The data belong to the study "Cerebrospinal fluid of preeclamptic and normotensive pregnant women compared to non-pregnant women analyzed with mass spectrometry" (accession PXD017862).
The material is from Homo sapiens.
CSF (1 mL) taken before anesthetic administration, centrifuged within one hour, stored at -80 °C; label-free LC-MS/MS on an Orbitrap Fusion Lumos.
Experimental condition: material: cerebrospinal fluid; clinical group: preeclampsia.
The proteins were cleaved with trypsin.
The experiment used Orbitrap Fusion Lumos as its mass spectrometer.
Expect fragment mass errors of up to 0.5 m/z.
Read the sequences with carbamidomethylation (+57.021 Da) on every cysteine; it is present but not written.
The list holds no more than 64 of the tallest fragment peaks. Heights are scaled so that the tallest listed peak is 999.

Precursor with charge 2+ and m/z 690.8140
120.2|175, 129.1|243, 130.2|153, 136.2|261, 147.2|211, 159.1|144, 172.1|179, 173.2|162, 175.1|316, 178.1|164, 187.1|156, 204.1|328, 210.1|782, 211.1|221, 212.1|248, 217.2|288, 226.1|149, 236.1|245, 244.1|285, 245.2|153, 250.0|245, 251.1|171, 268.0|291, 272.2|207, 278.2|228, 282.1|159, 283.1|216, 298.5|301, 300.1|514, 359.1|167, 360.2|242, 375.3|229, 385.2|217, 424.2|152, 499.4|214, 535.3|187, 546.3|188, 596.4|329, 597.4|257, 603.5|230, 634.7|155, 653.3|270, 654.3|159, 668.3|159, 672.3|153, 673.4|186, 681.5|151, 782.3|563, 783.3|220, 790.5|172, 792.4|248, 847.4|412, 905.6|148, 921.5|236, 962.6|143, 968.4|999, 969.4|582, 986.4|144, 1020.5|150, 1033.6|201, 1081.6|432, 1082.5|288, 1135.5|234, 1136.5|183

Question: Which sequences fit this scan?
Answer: GNQLWEYDAER - high

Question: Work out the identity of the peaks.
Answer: [(136.2, "immonium Y"), (159.1, "immonium W"), (172.1, "b2"), (175.1, "y1"), (272.2, "a3"), (282.1, "b3-H2O"), (283.1, "b3-NH3"), (300.1, "b3"), (375.3, "y3"), (385.2, "a4"), (596.4, "y9-H2O++"), (653.3, "y5"), (782.3, "y6"), (783.3, "y6 13C"), (968.4, "y7"), (969.4, "y7 13C"), (1081.6, "y8"), (1082.5, "y8 13C")]